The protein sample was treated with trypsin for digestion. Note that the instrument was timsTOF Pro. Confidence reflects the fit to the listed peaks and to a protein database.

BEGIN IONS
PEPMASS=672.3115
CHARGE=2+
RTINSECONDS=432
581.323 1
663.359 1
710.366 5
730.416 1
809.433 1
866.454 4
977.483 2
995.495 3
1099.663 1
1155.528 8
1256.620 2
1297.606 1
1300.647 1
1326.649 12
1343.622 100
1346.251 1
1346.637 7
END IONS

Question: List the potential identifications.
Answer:
1) STC[+57.0215]T[+27.9949]GVEMFRK | 90%

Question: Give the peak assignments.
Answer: 581.323 -> y4; 710.366 -> y5; 809.433 -> y6; 866.454 -> y7; 977.483 -> y8-H2O; 995.495 -> y8; 1155.528 -> y9

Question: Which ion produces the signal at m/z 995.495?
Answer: Assignment for m/z 995.495: y8, i.e. the last 8 residues (TGVEMFRK), charge 1+.